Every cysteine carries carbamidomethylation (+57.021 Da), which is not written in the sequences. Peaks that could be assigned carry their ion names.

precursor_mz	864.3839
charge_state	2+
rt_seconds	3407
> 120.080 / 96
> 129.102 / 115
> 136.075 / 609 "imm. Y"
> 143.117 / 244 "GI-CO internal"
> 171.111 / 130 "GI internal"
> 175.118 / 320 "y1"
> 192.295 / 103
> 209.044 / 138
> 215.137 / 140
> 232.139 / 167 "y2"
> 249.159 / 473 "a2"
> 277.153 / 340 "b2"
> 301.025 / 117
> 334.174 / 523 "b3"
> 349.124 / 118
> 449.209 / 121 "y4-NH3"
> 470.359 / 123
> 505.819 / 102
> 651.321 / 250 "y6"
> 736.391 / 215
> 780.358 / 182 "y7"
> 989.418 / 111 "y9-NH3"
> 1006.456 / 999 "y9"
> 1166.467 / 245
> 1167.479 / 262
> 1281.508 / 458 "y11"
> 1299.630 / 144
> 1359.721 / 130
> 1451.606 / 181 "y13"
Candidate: LYGIDCPEEGQAYGR
Reliability: 0.99
Modified residues: only the fixed ones
Formula: C74H110N20O26S
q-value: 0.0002

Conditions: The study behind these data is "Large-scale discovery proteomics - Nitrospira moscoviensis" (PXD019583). Organism: Nitrospira moscoviensis. Sample details: run type: fraction series; strain: M-1; genome: NZ_CP011801.1; material: cells; medium: NOB mineral salts medium with nitrite; setting: membrane bioreactor, steady state; extract: soluble protein fraction, high pH reversed-phase fractionated; fraction: high pH fraction 3. Proteins were proteolysed with trypsin. Mass spectrometer used: Q Exactive.